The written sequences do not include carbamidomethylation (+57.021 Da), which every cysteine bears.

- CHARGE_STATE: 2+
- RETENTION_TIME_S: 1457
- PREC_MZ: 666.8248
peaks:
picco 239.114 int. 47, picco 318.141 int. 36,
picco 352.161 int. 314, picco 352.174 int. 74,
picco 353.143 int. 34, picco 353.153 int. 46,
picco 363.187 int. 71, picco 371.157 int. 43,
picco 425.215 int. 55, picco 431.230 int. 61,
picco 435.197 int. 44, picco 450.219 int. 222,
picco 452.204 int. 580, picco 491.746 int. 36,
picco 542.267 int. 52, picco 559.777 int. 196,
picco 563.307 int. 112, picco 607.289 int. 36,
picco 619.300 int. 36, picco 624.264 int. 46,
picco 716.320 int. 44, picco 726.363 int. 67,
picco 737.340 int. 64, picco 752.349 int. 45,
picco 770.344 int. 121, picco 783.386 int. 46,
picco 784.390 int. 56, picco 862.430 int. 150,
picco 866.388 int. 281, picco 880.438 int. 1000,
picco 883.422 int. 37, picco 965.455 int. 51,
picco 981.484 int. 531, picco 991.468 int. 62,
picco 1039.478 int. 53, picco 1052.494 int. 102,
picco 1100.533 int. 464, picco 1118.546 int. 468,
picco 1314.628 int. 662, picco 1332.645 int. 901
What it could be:
  DVHTPGYLSSEK, 0.99
Molecular formula: C58H89N15O21; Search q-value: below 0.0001; Order taken from the database: D1-V2, S10-K12
Identified fragments: {"239.114": "internal HT", "318.141": "internal PGY", "352.161": "b3", "363.187": "y3", "431.230": "internal PGYL", "435.197": "b4-H2O", "450.219": "y4", "559.777": "y10++", "563.307": "y5", "607.289": "b6", "726.363": "y6", "770.344": "b7", "783.386": "y7", "862.430": "y8-H2O", "880.438": "y8", "883.422": "b8", "981.484": "y9", "1039.478": "b10-H2O", "1100.533": "y10-H2O", "1118.546": "y10", "1332.645": "parent"}

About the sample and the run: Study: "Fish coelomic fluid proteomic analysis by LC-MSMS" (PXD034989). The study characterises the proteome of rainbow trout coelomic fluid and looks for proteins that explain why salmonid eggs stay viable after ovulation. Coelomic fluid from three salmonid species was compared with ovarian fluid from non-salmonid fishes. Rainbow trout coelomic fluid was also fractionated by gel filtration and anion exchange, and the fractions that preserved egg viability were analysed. Protease used: trypsin. Acquisition instrument: timsTOF Pro.